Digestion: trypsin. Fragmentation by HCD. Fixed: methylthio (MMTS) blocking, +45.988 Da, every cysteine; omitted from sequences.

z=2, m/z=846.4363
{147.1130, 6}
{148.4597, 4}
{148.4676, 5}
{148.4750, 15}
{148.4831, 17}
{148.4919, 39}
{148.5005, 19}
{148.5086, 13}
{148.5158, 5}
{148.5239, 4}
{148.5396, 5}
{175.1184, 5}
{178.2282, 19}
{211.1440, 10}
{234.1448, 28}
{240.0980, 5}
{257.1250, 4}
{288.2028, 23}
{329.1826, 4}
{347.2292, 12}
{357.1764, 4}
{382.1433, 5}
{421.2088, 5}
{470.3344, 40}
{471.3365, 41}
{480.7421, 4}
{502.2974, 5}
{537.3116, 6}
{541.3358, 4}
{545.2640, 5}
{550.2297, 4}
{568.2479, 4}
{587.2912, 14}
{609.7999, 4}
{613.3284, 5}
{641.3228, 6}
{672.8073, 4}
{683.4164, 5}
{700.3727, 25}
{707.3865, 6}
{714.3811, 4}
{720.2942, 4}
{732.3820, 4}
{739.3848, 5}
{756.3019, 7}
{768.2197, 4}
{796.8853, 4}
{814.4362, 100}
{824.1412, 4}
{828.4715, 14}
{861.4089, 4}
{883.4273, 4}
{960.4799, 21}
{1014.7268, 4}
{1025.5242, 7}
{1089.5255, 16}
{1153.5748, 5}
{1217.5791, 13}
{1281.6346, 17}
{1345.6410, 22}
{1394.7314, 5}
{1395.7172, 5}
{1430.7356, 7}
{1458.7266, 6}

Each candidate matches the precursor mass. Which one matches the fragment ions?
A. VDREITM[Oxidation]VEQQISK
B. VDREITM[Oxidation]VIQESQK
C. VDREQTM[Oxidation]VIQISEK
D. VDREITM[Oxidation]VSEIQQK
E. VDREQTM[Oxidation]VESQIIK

Selected: A, VDREITM[Oxidation]VEQQISK. The matched b and y ions number 16 for A, 9 for B, 3 for C, 9 for D and 3 for E.

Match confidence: very strong, 99%
Assignments: y1 147.1130, y2 234.1448, internal-QIS 329.1826, y3 347.2292, internal-VEQ 357.1764, b8++ 480.7421, b9++ 545.2640, b5 613.3284, y12-CH4SO++ 707.3865, b6 714.3811, y6 732.3820, y12++ 739.3848, y13++ 796.8853, y7-NH3 814.4362, b7 861.4089, b8 960.4799, b9-CH4SO 1025.5242, b9 1089.5255, b10-CH4SO 1153.5748, b10 1217.5791, b11-CH4SO 1281.6346, b11 1345.6410, b12-CH4SO 1394.7314, a12 1430.7356, b12 1458.7266